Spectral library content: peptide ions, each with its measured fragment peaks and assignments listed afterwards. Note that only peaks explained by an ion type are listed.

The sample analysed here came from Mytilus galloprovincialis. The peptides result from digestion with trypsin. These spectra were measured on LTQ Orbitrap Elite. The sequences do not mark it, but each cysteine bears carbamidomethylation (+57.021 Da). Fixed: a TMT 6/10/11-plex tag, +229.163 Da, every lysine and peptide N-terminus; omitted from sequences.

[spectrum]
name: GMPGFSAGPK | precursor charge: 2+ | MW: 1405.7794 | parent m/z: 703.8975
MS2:
120.08; 6.6 "immonium F"
230.17; 100.0 "tag ion"
259.20; 12.9 "a1"
287.19; 58.5 "b1"
376.28; 14.1 "y1"
390.24; 56.7 "a2"
418.23; 49.2 "b2"
473.33; 32.2 "y2"
530.35; 32.9 "y3"
572.31; 8.6 "b4"
601.39; 14.7 "y4"
688.42; 20.4 "y5"
691.38; 13.8 "a5"
719.37; 12.4 "b5"
806.41; 11.0 "b6"
849.45; 5.5 "a7"
877.44; 7.5 "b7"
989.56; 30.4 "y8"
1406.78; 9.9 "precursor"
Conf.: confident

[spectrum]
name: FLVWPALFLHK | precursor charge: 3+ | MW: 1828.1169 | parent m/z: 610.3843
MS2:
110.07; 17.8 "immonium H"
120.08; 27.5 "immonium F"
141.10; 7.2 "internal PA-CO"
159.09; 39.7 "immonium W"
169.10; 13.6 "internal PA"
230.17; 40.3 "tag ion"
282.18; 7.4 "internal PAL"
349.25; 7.3 "a1"
376.28; 39.7 "y1"
377.24; 22.8 "b1"
462.33; 12.3 "a2"
490.33; 83.2 "b2"
513.34; 52.1 "y2"
561.40; 15.7 "a3"
589.40; 100.0 "b3"
747.48; 7.3 "a4"
773.49; 11.0 "y4"
775.47; 58.2 "b4"
943.56; 22.1 "b6"
Conf.: confident